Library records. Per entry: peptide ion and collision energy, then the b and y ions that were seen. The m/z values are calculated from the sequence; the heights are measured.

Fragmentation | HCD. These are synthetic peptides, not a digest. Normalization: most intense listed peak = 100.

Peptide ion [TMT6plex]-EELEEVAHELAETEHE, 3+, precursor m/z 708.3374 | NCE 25
148.060 4 y1
285.119 74 y2
359.213 5 b1
414.162 7 y3
488.255 9 b2
515.210 11 y4
547.741 43 y9^2+
583.260 14 y10^2+
583.798 53 b8^2+
601.339 13 b3
632.794 4 y11^2+
648.319 100 b9^2+
697.315 5 y12^2+
704.862 47 b10^2+
715.289 21 y6

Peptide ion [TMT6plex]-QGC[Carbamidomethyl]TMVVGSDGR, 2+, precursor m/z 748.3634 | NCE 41
175.119 42 y1
232.140 100 y2
347.167 5 y3
358.229 19 b1
415.250 6 b2
434.199 1 y4
491.221 8 y5
575.281 11 b3
590.289 7 y6
676.329 26 b4
689.358 5 y7
807.369 34 b5
820.398 5 y8
906.438 22 b6
921.446 4 y9
1005.506 6 b7
1062.527 2 b8
1081.476 3 y10
1138.498 12 y11
1149.559 1 b9
1264.586 4 b10

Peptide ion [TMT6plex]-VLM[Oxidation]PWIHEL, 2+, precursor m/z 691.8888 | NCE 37
132.102 2 y1
256.147 35 y4^2+
261.145 3 y2
329.239 33 b1
398.203 99 y3
442.323 52 b2
511.287 7 y4
561.820 16 b7^2+
589.358 100 b3
626.341 6 b8^2+
686.411 4 b4
794.420 4 y6
872.490 35 b5
985.574 28 b6

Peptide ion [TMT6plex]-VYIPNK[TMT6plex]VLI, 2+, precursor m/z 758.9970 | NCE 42
329.239 76 b1
492.302 100 b2
587.373 19 b6^2+
605.386 43 b3
636.908 10 b7^2+
693.450 4 b8^2+
701.512 6 y4
702.439 5 b4
815.555 3 y5
912.608 33 y6
1025.692 3 y7
1188.755 2 y8

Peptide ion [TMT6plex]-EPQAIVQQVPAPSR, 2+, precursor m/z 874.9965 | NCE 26
175.119 3 y1
359.213 100 b1
430.241 1 y4
456.266 2 b2
527.294 22 y5
584.324 4 b3
626.362 4 y6
655.361 6 b4
754.421 4 y7
768.445 11 b5
867.514 9 b6
882.479 8 y8
981.548 7 y9
995.572 2 b7
1094.632 3 y10
1123.631 3 b8
1165.669 3 y11
1222.699 7 b9
1390.780 23 y13

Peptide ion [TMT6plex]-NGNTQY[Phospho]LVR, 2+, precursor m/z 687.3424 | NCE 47
175.119 100 y1
274.187 11 y2
344.213 23 b1
387.271 9 y3
401.235 15 b2
487.229 8 y7^2+
515.278 31 b3
616.325 22 b4
630.301 4 y4
744.384 44 b5
859.407 4 y6
987.413 5 b6

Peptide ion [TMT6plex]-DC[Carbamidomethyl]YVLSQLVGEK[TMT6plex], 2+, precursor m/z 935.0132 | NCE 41
345.197 56 b1
376.276 58 y1
505.228 73 b2
505.318 11 y2
562.340 55 y3
661.408 29 y4
668.291 100 b3
767.360 90 b4
774.492 15 y5
880.444 39 b5
902.551 5 y6
967.476 21 b6
989.583 14 y7
1095.534 19 b7
1102.667 7 y8
1208.618 10 b8
1307.687 3 b9

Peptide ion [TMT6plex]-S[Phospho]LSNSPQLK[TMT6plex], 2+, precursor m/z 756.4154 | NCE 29
357.739 4 y4^2+
376.276 100 y1
397.169 59 b1
401.255 1 y5^2+
489.360 31 y2
510.253 4 b2
597.285 3 b3
617.418 6 y3
711.328 14 b4
714.471 76 y4
798.360 8 b5
801.503 23 y5
915.546 13 y6
1002.578 15 y7
1023.471 3 b7
1115.662 13 y8
1136.555 5 b8

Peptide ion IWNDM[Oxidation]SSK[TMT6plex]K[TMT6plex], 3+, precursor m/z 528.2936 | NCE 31
300.171 18 b2
367.270 3 y2^2+
376.276 12 y1
410.786 7 y3^2+
414.214 2 b3
454.302 14 y4^2+
585.334 29 y6^2+
642.355 100 y7^2+
735.395 17 y8^2+

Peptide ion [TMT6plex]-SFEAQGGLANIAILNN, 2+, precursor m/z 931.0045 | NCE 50
133.061 13 y1
247.104 8 y2
317.202 34 b1
464.271 29 b2
593.313 100 b3
664.350 58 b4
792.409 33 b5
849.430 28 b6
906.452 88 b7
1019.536 10 b8
1090.573 4 b9
1204.616 3 b10